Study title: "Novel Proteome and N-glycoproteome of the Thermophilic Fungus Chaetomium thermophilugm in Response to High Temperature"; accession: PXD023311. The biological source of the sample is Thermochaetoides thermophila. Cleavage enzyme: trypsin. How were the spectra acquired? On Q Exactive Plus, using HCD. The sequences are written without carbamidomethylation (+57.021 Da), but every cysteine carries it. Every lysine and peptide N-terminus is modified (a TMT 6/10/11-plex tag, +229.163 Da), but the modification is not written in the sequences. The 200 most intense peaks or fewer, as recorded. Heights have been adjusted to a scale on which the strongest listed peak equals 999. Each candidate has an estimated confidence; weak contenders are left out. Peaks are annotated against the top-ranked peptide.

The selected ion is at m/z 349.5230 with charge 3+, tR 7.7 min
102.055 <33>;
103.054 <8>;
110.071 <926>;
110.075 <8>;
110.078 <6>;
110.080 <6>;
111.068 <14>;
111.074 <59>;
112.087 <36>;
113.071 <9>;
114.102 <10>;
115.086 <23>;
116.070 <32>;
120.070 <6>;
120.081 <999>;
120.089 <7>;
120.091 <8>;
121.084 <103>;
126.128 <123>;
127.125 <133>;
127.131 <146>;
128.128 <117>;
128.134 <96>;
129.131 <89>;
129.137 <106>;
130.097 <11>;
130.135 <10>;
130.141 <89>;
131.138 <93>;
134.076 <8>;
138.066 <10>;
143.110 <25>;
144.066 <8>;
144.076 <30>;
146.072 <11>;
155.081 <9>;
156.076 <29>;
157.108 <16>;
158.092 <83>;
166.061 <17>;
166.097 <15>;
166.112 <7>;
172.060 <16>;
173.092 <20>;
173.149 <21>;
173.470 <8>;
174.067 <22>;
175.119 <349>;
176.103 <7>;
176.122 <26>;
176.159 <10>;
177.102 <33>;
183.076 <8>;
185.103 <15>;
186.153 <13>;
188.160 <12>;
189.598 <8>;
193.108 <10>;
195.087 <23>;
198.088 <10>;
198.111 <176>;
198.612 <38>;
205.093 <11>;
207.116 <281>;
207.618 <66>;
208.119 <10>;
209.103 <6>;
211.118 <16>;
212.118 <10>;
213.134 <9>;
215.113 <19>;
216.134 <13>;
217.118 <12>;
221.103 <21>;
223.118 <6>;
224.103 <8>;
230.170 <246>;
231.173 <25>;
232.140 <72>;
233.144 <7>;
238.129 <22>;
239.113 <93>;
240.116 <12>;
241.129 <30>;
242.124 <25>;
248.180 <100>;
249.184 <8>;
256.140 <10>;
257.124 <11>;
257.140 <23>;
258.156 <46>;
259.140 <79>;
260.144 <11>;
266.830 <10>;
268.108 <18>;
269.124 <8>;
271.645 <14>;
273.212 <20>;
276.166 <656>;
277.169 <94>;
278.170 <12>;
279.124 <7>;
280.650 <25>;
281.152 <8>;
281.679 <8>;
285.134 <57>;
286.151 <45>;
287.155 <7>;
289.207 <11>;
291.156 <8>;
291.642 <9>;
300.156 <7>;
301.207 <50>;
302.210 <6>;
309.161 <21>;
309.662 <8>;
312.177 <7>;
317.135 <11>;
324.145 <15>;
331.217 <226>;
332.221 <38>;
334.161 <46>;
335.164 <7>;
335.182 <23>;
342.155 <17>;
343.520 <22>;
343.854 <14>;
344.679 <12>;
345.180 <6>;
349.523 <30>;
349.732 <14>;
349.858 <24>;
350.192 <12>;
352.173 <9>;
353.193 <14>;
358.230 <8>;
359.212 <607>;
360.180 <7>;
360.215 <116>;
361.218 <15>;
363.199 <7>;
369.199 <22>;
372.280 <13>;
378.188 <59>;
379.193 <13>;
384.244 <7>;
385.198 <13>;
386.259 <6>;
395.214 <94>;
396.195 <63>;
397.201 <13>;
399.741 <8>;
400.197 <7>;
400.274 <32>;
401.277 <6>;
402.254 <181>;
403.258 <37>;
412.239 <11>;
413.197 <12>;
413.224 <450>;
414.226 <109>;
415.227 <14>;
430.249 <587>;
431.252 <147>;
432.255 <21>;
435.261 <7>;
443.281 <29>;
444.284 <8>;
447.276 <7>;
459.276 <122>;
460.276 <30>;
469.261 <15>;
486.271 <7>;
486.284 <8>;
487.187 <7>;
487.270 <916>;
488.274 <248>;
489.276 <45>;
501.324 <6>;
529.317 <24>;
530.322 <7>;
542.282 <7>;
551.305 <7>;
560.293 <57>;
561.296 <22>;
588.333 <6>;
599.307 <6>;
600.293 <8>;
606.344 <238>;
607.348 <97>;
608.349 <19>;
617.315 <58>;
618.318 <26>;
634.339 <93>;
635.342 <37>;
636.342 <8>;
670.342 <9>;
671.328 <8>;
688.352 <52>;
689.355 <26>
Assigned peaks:
y1 +R 175.119
y2 +T 276.166
y3 +H 413.224
y3(2+) 207.116
y4 +F 560.293
y4(2+) 280.650
y5 +G 617.315
y5(2+) 309.161
y6 +A 688.352
y6(2+) 344.679
b1 +E 359.212
b2 +A 430.249
b3 +G 487.270
b4 +F 634.339
y1-18 157.108
y1-17 158.092
y2-18 258.156
y2-17 259.140
y3-18 395.214
y3-17 396.195
y3-18(2+) 198.111
y4-18 542.282
y4-18(2+) 271.645
y5-18 599.307
y5-17 600.293
y5-18(2+) 300.156
y6-18 670.342
y6-17 671.328
b2-18 412.239
b3-18 469.261
a1 331.217
a2 402.254
a3 459.276
a4 606.344
prec-18(3+) 343.520
prec(3+) 349.523
internal-HT-28 211.118
internal-HT-18 221.103
internal-HT 239.113
internal-FH-28 257.140
internal-FH 285.134
internal-GFH 342.155
immonium E 102.055
immonium H 110.071
immonium R-17 112.087
immonium F 120.081
tag ion 230.170
reporter ion 126.128
reporter ion 127.125
reporter ion 127.131
reporter ion 128.128
reporter ion 128.134
reporter ion 129.131
reporter ion 129.137
reporter ion 130.135
reporter ion 130.141
reporter ion 131.138
immonium F M+1 121.084
y1 M+1 176.122
y3-18(2+) M+1 198.612
y3(2+) M+1 207.618
y3(2+) M+2 208.119
tag ion M+1 231.173
internal-HT M+1 240.116
y2-17 M+1 260.144
y2 M+1 277.169
y2 M+2 278.170
y4(2+) M+1 281.152
y5(2+) M+1 309.662
a1 M+1 332.221
prec-18(3+) M+1 343.854
y6(2+) M+1 345.180
prec(3+) M+1 349.858
prec(3+) M+2 350.192
b1 M+1 360.215
b1 M+2 361.218
y3-17 M+1 397.201
a2 M+1 403.258
y3 M+1 414.226
y3 M+2 415.227
b2 M+1 431.252
b2 M+2 432.255
a3 M+1 460.276
b3 M+1 488.274
b3 M+2 489.276
y4 M+1 561.296
a4 M+1 607.348
a4 M+2 608.349
y5 M+1 618.318
b4 M+1 635.342
b4 M+2 636.342
y6 M+1 689.355
Sequences that fit:
1) EAGFHTR, probability 99%
Mods: only the fixed ones | Elemental formula: C43[13C]4H72N13[15N]O13 | Precursor mass error: -3.4 ppm | Explained intensity: 86% | Bond coverage: 6 of 6 | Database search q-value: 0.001 | From protein: 5-methyltetrahydropteroyltriglutamate--homocysteine S-methyltransferase (CTHT_0023250, G0S4R4) | Residues the ladder does not order: none